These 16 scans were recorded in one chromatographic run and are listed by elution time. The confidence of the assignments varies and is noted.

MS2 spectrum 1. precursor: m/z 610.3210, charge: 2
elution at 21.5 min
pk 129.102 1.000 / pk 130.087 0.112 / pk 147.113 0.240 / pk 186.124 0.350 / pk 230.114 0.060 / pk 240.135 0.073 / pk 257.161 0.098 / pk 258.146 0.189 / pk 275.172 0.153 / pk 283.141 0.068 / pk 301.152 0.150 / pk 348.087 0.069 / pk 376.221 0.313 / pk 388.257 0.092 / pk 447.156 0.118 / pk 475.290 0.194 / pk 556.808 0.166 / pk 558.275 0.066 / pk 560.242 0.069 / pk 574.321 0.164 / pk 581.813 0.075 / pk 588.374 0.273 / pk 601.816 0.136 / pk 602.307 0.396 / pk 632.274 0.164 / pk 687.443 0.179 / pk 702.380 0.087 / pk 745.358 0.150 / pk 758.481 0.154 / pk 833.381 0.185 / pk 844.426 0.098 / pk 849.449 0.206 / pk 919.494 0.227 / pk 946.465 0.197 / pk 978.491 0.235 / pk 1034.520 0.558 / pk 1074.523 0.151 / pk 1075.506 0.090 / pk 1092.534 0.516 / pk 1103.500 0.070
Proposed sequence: GKDC[+58.0055]AVIVTQK (strong, 90%)
Observed mass: 1218.627 Da
Marked peaks:
- y1-H2O, 129.102
- y1-NH3, 130.087
- y1, 147.113
- b2, 186.124
- TQ internal, 230.114
- y2-H2O, 257.161
- y2-NH3, 258.146
- y2, 275.172
- b3-H2O, 283.141
- b3, 301.152
- DC[+58.0055]A internal, 348.087
- y3, 376.221
- DC[+58.0055]AV internal, 447.156
- y4, 475.290
- y10²⁺, 581.813
- y5, 588.374
- precursor-NH3²⁺, 601.816
- b6, 632.274
- y6, 687.443
- b7, 745.358
- y7, 758.481
- b8, 844.426
- y8, 919.494
- y9, 1034.520
Looks chimeric with: KNEFQGELQK (2+), giving y3 388.257, y5 574.321, y6 702.380, b7 833.381, y7 849.449, b8 946.465, y8 978.491, b9 1074.523, y9 1092.534

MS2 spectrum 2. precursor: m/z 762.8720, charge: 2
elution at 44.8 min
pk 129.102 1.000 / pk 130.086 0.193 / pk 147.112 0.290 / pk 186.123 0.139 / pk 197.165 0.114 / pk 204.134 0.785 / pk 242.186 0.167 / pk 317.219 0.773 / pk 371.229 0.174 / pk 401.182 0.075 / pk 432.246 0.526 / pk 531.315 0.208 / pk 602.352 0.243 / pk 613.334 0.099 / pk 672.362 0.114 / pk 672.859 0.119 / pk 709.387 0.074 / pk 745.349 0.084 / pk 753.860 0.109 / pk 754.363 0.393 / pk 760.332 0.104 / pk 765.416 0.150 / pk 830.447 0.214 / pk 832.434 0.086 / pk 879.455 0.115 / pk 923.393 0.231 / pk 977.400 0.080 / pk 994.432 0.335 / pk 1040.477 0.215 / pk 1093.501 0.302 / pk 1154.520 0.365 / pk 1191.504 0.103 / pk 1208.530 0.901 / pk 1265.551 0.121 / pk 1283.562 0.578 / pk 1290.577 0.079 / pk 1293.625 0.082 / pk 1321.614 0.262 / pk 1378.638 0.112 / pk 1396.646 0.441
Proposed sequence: KLENC[+58.0055]NYAVDLGK (strong, 90%)
Observed mass: 1523.729 Da
Marked peaks:
- y1-H2O, 129.102
- y1-NH3, 130.086
- y1, 147.112
- y2-H2O, 186.123
- y2, 204.134
- b2, 242.186
- y3, 317.219
- b3, 371.229
- y4, 432.246
- y5, 531.315
- y6, 602.352
- precursor-NH3²⁺, 754.363
- b6, 760.332
- y7, 765.416
- y8, 879.455
- b7, 923.393
- b8-NH3, 977.400
- b8, 994.432
- y9, 1040.477
- b9, 1093.501
- y10, 1154.520
- b10-NH3, 1191.504
- b10, 1208.530
- y11-H2O, 1265.551
- y11, 1283.562
- a11, 1293.625
- b11, 1321.614
- b12, 1378.638
- y12, 1396.646

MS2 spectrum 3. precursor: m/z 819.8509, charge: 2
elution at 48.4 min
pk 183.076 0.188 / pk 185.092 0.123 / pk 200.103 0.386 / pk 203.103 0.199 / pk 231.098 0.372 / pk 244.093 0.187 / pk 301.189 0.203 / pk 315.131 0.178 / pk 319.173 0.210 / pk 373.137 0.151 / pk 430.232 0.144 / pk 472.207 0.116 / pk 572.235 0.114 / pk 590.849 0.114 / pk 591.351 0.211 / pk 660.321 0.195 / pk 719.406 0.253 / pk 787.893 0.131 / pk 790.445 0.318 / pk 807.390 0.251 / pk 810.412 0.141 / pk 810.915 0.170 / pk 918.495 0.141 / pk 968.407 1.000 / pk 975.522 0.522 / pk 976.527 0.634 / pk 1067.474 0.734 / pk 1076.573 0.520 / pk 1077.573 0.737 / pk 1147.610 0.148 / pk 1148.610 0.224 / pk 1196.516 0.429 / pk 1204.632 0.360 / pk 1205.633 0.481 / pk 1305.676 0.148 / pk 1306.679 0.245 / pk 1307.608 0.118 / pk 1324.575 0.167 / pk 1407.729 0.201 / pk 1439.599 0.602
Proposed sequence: AQDQEVC[+58.0055]FTEEGPK (strong, 90%)
Observed mass: 1637.687 Da
Marked peaks:
- b2-NH3, 183.076
- b2, 200.103
- y3, 301.189
- b3, 315.131
- DQE internal, 373.137
- y4, 430.232
- DQEV internal, 472.207
- b5, 572.235
- y6, 660.321
- y7, 807.390
- y8, 968.407
- y9, 1067.474
- y10, 1196.516
- y11, 1324.575
- y12, 1439.599

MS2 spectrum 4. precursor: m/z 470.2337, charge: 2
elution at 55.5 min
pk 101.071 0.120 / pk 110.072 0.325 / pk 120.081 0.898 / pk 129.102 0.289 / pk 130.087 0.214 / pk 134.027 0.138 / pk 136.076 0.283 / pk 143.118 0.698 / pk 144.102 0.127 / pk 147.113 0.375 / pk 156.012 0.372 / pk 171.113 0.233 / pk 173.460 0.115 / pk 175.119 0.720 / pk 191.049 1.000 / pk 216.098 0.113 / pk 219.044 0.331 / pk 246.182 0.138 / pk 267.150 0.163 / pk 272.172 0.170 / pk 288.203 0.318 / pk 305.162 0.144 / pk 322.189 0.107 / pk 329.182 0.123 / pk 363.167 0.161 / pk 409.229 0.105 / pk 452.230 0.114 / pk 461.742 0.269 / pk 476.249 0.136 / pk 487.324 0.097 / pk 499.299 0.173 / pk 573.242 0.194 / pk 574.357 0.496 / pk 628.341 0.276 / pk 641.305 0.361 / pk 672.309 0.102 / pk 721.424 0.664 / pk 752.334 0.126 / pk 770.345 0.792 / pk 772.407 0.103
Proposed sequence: GC[+58.0055]FSQLVK (strong, 90%)
Observed mass: 938.453 Da
Marked peaks:
- imm Q, 101.071
- imm F, 120.081
- y1-H2O, 129.102
- y1-NH3, 130.087
- y1, 147.113
- a2, 191.049
- b2, 219.044
- y2, 246.182
- SQL internal, 329.182
- FSQ internal, 363.167
- FSQL internal, 476.249
- y4, 487.324
- y5, 574.357
- y6, 721.424

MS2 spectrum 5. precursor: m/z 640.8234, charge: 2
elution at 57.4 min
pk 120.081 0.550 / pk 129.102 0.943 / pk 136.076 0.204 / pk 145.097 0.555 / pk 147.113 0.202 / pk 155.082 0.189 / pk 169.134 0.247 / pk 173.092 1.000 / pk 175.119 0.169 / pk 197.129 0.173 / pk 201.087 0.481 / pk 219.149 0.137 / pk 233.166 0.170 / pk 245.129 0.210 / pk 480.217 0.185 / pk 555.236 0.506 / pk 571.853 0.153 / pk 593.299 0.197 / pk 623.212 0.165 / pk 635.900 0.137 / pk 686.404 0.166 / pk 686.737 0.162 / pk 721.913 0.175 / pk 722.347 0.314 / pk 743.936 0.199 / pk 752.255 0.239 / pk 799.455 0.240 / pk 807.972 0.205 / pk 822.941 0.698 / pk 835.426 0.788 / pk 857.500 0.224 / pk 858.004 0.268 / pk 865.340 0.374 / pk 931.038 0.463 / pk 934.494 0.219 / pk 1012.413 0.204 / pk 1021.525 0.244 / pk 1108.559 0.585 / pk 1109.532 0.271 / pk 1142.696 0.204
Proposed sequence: TASSVIELTC[+58.0055]AK (strong, 90%)
Observed mass: 1279.632 Da
Marked peaks:
- y1-H2O, 129.102
- a2, 145.097
- y1, 147.113
- b2-H2O, 155.082
- b2, 173.092
- y4, 480.217
- y5, 593.299
- y6, 722.347
- y7, 835.426
- y8, 934.494
- y9, 1021.525
- y10, 1108.559

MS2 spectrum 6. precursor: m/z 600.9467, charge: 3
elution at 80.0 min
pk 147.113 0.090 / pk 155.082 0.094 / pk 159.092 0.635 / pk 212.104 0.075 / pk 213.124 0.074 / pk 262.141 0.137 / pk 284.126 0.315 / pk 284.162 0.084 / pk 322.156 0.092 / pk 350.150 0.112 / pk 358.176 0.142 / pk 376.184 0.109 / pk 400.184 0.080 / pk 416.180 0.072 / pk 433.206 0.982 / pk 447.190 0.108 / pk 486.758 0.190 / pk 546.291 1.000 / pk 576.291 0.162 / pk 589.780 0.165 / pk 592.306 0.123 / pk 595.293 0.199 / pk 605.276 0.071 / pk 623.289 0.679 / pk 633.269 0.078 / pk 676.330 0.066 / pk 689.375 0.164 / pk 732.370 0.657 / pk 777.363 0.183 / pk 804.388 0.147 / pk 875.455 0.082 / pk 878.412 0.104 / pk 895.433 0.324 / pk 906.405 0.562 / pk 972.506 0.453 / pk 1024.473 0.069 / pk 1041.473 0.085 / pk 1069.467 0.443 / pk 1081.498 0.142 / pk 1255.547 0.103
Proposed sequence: KYC[+58.0055]GLPGEYWLGNDK (strong, 90%)
Observed mass: 1799.818 Da
Marked peaks:
- y1, 147.113
- PG internal, 155.082
- imm W, 159.092
- y2, 262.141
- PGE internal, 284.126
- YW-CO internal, 322.156
- YW internal, 350.150
- y3-H2O, 358.176
- y3, 376.184
- LGND internal, 400.184
- y4-NH3, 416.180
- y4, 433.206
- PGEY internal, 447.190
- y5, 546.291
- y10²⁺, 589.780
- a5, 595.293
- b5-H2O, 605.276
- b5, 623.289
- PGEYW internal, 633.269
- y6, 732.370
- b7, 777.363
- y7-NH3, 878.412
- y7, 895.433
- b8, 906.405
- y8, 1024.473
- a9, 1041.473
- b9, 1069.467
- y9, 1081.498
- b10, 1255.547

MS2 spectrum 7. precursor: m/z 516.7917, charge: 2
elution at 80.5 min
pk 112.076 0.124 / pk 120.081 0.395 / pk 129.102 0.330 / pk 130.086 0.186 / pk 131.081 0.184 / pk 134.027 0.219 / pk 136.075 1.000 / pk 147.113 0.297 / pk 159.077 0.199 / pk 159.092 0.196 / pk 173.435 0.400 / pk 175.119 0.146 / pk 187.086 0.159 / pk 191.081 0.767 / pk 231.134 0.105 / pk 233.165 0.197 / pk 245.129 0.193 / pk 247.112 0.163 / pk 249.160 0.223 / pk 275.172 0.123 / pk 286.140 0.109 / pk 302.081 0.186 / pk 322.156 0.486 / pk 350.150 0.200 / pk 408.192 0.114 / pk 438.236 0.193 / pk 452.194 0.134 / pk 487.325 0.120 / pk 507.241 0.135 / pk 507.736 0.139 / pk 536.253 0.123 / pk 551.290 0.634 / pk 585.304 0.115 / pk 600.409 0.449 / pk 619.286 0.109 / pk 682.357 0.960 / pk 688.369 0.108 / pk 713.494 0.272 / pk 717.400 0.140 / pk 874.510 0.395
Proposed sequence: ASC[+58.0055]ILQLVK (strong, 90%)
Observed mass: 1031.569 Da
Marked peaks:
- y1-H2O, 129.102
- y1-NH3, 130.086
- a2, 131.081
- y1, 147.113
- b2, 159.077
- b3-H2O, 302.081
- y4, 487.325
- y5, 600.409
- y6, 713.494
- y7, 874.510

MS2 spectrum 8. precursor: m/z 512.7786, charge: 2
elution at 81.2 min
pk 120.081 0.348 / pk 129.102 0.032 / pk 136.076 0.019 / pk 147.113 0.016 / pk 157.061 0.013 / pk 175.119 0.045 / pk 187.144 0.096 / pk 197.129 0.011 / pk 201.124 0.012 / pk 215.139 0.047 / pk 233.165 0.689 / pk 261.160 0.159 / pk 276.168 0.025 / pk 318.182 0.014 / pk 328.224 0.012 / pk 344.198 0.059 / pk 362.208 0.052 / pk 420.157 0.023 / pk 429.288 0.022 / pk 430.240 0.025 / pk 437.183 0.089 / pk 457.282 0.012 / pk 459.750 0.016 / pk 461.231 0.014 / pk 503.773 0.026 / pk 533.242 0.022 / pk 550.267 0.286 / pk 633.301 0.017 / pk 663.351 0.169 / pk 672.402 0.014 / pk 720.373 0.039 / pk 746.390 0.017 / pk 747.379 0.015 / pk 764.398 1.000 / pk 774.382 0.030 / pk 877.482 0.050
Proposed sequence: FITILC[+58.0055]TR (strong, 90%)
Observed mass: 1023.543 Da
Marked peaks:
- imm F, 120.081
- y1, 175.119
- IT-CO internal, 187.144
- IT-H2O internal, 197.129
- IT internal, 215.139
- a2, 233.165
- b2, 261.160
- y2, 276.168
- ITI internal, 328.224
- b3-H2O, 344.198
- b3, 362.208
- y3-NH3, 420.157
- y7-H2O²⁺, 430.240
- y3, 437.183
- b4-H2O, 457.282
- precursor-H2O²⁺, 503.773
- y4-NH3, 533.242
- y4, 550.267
- y5, 663.351
- y6-H2O, 746.390
- y6-NH3, 747.379
- y6, 764.398
- y7, 877.482

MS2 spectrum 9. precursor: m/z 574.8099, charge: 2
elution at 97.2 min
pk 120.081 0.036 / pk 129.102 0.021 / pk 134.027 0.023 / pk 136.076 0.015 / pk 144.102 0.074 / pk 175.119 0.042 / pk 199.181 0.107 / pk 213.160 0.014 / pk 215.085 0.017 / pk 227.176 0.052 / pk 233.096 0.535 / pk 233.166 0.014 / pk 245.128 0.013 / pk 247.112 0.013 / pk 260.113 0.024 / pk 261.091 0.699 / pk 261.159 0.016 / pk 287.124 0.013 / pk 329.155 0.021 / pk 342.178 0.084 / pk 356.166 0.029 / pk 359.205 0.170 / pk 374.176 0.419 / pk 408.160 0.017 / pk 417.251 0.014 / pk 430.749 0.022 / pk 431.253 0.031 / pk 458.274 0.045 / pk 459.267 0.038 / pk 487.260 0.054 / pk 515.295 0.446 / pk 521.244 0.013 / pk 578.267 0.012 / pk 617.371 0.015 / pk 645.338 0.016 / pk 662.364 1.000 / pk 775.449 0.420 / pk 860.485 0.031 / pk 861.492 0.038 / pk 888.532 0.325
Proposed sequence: C[+58.0055]VLIFGVPSR (strong, 90%)
Observed mass: 1147.605 Da
Marked peaks:
- imm F, 120.081
- a1, 134.027
- y1, 175.119
- LI-CO internal, 199.181
- VL internal, 213.160
- LI internal, 227.176
- a2, 233.096
- IF-CO internal, 233.166
- y2-NH3, 245.128
- b2, 261.091
- IF internal, 261.159
- y3-NH3, 342.178
- b3-H2O, 356.166
- y3, 359.205
- b3, 374.176
- IFGV internal, 417.251
- y4, 458.274
- a4, 459.267
- b4, 487.260
- y5, 515.295
- y6-NH3, 645.338
- y6, 662.364
- y7, 775.449
- y8, 888.532

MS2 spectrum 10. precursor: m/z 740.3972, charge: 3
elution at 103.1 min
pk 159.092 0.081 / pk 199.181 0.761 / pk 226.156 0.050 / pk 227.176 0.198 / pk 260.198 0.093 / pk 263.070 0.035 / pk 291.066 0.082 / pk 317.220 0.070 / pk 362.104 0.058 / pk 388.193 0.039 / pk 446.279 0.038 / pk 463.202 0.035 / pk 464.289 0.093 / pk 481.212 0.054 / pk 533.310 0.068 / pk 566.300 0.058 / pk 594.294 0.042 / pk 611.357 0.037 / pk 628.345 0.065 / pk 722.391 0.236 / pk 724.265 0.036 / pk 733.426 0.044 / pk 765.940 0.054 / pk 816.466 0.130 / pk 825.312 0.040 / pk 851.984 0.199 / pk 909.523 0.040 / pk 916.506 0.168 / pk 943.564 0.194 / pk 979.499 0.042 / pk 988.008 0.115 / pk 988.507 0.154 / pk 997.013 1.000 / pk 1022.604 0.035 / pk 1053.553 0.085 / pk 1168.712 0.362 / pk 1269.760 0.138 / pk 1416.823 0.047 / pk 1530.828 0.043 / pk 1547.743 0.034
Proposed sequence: LIC[+58.0055]EATNFTPKPITVSWLK (strong, 90%)
Observed mass: 2218.170 Da
Marked peaks:
- imm W, 159.092
- a2, 199.181
- PK internal, 226.156
- b2, 227.176
- y2, 260.198
- C[+58.0055]E-CO internal, 263.070
- C[+58.0055]E internal, 291.066
- C[+58.0055]EA internal, 362.104
- b3, 388.193
- y3, 446.279
- y4, 533.310
- y6, 733.426
- y13²⁺, 765.940
- y14²⁺, 816.466
- y15²⁺, 851.984
- y16²⁺, 916.506
- y8, 943.564
- y17-H2O²⁺, 988.008
- y17-NH3²⁺, 988.507
- y17²⁺, 997.013
- y18²⁺, 1053.553
- y10, 1168.712
- y11, 1269.760
- y12, 1416.823

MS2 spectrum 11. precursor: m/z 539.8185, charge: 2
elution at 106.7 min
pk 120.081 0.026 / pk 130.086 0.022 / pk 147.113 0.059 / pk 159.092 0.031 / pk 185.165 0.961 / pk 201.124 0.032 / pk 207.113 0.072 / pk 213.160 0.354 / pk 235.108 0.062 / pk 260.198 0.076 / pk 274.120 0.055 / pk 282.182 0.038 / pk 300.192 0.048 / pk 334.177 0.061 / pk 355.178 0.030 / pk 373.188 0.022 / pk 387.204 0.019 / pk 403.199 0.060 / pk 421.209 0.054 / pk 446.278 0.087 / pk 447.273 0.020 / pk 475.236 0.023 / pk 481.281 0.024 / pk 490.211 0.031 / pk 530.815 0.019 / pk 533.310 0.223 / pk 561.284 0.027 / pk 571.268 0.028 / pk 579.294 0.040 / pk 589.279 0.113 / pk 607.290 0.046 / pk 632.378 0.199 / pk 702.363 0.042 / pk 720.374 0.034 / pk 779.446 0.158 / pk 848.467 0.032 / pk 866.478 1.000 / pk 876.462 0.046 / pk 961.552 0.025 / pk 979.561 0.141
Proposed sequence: VLSFVSWIK (very strong, 99%)
Monoisotopic mass: 1077.6223 Da; Cleavages seen: 8 of 8; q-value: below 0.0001; Observed mass: 1077.622 Da
Marked peaks:
- imm F, 120.081
- y1-NH3, 130.086
- y1, 147.113
- imm W, 159.092
- a2, 185.165
- LS internal, 201.124
- SF-CO internal, 207.113
- b2, 213.160
- SF internal, 235.108
- y2, 260.198
- SW internal, 274.120
- b3-H2O, 282.182
- b3, 300.192
- SFV internal, 334.177
- VSW-H2O internal, 355.178
- VSW internal, 373.188
- SWI internal, 387.204
- SFVS internal, 421.209
- y3, 446.278
- y3 M+1, 447.273
- y8-H2O²⁺, 481.281
- precursor-H2O²⁺, 530.815
- y4, 533.310
- y5, 632.378
- y6, 779.446
- y7-H2O, 848.467
- y7, 866.478
- y8-H2O, 961.552
- y8, 979.561

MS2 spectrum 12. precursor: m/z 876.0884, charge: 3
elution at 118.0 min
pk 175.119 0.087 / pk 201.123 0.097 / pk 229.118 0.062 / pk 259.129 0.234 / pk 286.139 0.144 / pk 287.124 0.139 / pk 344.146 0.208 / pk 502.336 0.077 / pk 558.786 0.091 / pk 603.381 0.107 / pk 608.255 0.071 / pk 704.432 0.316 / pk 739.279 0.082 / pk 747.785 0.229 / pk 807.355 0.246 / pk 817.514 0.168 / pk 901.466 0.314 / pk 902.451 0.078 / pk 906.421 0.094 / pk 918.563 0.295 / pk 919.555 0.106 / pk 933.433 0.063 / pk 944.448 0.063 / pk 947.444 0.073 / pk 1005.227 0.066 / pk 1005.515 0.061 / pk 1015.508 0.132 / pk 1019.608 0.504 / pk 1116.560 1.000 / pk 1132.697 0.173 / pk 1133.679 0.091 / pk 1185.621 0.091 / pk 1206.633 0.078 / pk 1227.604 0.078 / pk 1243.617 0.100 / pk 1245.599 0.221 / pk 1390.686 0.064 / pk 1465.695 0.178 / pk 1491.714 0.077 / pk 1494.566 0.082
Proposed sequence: TFHETLNC[+58.0055]C[+58.0055]GSNALTTLTTTILR (strong, 90%)
Observed mass: 2625.243 Da
Marked peaks:
- y1, 175.119
- y4, 502.336
- y5, 603.381
- y6, 704.432
- b13-NH3²⁺, 739.279
- b13²⁺, 747.785
- y7, 817.514
- y8, 918.563
- y8 M+1, 919.555
- y9, 1019.608
- y10, 1132.697
- b13, 1494.566

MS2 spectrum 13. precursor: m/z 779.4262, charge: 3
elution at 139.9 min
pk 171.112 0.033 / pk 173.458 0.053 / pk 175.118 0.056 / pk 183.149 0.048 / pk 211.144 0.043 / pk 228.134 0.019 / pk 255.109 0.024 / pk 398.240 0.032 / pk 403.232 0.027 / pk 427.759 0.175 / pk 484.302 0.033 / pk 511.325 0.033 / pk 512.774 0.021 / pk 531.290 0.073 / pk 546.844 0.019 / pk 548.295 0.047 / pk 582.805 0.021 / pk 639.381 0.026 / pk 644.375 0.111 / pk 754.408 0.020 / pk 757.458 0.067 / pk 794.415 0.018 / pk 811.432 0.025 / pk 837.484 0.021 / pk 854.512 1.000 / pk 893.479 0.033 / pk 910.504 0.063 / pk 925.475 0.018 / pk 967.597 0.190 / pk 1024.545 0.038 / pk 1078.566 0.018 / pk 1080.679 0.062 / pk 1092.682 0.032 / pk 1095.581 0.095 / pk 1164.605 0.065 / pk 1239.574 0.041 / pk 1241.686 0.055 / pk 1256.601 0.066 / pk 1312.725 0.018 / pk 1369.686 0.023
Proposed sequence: AVLNLQDGVNAC[+58.0055]ILPLLQIDR (strong, 90%)
Observed mass: 2335.257 Da
Marked peaks:
- b2, 171.112
- y1, 175.118
- LP-CO internal, 183.149
- LP internal, 211.144
- LN internal, 228.134
- b4, 398.240
- y3, 403.232
- y7²⁺, 427.759
- y8²⁺, 484.302
- b5, 511.325
- y4, 531.290
- b6, 639.381
- y5, 644.375
- b7, 754.408
- y6, 757.458
- b8, 811.432
- y7-NH3, 837.484
- y7, 854.512
- b9-NH3, 893.479
- b9, 910.504
- y8, 967.597
- b10, 1024.545
- y9, 1080.679
- b11, 1095.581
- b12-NH3, 1239.574
- y10, 1241.686
- b12, 1256.601
- y11, 1312.725
- b13, 1369.686

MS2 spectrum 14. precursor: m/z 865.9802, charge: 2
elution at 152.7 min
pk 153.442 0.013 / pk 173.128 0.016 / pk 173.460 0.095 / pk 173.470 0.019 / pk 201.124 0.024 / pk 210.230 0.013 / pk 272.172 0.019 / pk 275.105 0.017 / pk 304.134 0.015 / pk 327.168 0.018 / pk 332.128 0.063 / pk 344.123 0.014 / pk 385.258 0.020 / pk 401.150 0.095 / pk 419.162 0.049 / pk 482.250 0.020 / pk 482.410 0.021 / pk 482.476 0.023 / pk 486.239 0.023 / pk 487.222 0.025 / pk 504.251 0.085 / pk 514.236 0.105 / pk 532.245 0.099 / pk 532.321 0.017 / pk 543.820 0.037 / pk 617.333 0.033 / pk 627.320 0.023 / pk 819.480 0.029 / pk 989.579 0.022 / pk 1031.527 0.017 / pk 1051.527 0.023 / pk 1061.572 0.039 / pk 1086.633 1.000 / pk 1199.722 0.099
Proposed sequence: SLC[+58.0055]GLIPGLSSIFLPR (strong, 90%)
Observed mass: 1729.946 Da
Marked peaks:
- a2, 173.128
- b2, 201.124
- y2, 272.172
- LC[+58.0055] internal, 275.105
- LC[+58.0055]G internal, 332.128
- b3-H2O, 344.123
- y3, 385.258
- b4-H2O, 401.150
- b4, 419.162
- a5, 504.251
- b5-H2O, 514.236
- b5, 532.245
- y4, 532.321
- y10²⁺, 543.820
- b6-H2O, 627.320
- y7, 819.480
- y9, 989.579
- y10, 1086.633
- y11, 1199.722

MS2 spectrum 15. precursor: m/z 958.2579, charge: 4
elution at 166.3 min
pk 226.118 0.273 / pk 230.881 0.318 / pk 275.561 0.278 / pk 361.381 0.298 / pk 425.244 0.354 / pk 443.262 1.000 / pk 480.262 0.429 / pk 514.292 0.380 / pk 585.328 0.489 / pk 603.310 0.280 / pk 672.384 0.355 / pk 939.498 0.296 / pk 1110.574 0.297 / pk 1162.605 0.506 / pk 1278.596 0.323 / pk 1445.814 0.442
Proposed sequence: SVTSDLQPYLQTLPVTAEIDNVLGIDYSLVAAPQAK (weak, 60%)
Observed mass: 3829.002 Da
Marked peaks:
- QP internal, 226.118
- y4-H2O, 425.244
- y4, 443.262
- y5, 514.292
- y6, 585.328
- b6, 603.310
- y11, 1162.605
- y14, 1445.814

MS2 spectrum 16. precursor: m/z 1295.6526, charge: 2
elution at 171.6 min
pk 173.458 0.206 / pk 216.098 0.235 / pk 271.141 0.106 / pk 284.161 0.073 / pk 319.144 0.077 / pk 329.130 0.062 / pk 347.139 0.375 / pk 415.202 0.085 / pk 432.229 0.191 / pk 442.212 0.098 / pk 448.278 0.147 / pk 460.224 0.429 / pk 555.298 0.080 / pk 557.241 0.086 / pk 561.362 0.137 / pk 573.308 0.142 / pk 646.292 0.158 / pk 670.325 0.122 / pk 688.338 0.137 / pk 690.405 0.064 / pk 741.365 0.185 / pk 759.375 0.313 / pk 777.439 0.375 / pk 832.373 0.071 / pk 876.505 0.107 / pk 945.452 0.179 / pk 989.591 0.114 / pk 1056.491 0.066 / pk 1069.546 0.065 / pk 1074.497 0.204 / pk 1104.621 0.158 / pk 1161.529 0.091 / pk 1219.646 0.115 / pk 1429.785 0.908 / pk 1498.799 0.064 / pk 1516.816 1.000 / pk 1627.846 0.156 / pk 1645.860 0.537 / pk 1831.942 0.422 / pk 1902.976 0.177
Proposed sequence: SGAMILDAWESPLDDLVSELSTIK (very strong, 99%)
Monoisotopic mass: 2589.2884 Da; Cleavages seen: 17 of 23; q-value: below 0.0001; Observed mass: 2589.291 Da
Marked peaks:
- b3, 216.098
- a4, 319.144
- b4-H2O, 329.130
- b4, 347.139
- a5, 432.229
- b5-H2O, 442.212
- y4, 448.278
- b5, 460.224
- b6-H2O, 555.298
- y5, 561.362
- b6, 573.308
- b7-H2O, 670.325
- b7, 688.338
- y6, 690.405
- b8-H2O, 741.365
- b8, 759.375
- y7, 777.439
- y8, 876.505
- b9, 945.452
- y9, 989.591
- b10-H2O, 1056.491
- b10, 1074.497
- y10, 1104.621
- b11, 1161.529
- y11, 1219.646
- y13, 1429.785
- y14-H2O, 1498.799
- y14, 1516.816
- y15-H2O, 1627.846
- y15, 1645.860
- y16, 1831.942
- y17, 1902.976

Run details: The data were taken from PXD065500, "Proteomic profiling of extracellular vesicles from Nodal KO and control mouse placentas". The sample was sourced from Mus musculus. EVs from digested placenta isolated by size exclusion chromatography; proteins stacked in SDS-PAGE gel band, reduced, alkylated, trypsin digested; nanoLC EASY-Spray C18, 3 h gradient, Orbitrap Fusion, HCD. Sample details: material: placental extracellular vesicles; time: embryonic day 10.5; extract: size exclusion chromatography EVs, gel band. For digestion, trypsin was used. The measurements were made on Orbitrap Fusion.